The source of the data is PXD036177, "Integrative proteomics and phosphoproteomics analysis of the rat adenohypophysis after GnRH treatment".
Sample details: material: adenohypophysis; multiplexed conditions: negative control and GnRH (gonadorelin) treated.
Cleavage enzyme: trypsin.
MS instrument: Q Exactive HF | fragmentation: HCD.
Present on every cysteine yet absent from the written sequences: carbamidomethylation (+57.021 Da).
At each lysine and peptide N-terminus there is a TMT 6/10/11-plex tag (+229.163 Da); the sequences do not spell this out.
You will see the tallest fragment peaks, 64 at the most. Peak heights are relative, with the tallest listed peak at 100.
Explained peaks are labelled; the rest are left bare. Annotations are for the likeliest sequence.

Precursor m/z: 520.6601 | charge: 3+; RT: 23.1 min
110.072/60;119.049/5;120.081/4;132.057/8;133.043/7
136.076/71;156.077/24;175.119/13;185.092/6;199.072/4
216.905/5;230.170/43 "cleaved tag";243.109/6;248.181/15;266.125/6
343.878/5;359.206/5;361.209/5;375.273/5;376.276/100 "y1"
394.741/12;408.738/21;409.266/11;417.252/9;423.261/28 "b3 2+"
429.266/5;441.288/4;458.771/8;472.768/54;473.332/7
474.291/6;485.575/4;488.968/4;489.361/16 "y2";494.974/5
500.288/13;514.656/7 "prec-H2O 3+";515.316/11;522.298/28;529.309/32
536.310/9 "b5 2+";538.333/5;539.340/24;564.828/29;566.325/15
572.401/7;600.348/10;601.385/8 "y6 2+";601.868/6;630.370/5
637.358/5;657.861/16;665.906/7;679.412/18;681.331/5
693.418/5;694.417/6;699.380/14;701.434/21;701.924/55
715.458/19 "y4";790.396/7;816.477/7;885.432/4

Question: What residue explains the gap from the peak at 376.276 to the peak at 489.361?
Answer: The observed gap, 113.085, agrees with the residue mass of leucine or isoleucine (L/I), 113.084.

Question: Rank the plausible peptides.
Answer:
  EKEPELK, good